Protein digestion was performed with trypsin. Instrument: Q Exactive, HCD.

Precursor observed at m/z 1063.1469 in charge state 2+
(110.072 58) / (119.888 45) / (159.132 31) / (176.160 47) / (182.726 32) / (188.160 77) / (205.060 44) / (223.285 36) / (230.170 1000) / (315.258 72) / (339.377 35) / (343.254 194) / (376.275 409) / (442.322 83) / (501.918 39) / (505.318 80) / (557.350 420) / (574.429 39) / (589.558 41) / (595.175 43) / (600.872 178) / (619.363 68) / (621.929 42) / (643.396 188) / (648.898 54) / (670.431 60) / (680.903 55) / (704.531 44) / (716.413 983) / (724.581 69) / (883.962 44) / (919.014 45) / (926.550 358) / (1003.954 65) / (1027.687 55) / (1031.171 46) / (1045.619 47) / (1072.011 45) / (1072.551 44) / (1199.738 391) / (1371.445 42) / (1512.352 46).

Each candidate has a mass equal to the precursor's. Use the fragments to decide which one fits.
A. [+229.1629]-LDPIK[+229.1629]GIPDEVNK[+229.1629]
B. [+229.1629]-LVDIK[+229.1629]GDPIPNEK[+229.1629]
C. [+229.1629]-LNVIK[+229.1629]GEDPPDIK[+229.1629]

[+229.1629]-LVDIK[+229.1629]GDPIPNEK[+229.1629], labeled B.

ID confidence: high, 99%
Annotated peaks: [(376.275, "y1"), (505.318, "y2"), (619.363, "y3"), (716.413, "y4"), (926.550, "y6"), (343.254, "b1"), (442.322, "b2"), (557.350, "b3"), (670.431, "b4"), (1027.687, "b5"), (1199.738, "b7"), (648.898, "b8^2"), (315.258, "a1"), (643.396, "DIK[+229.1629]G internal"), (230.170, "tag ion")]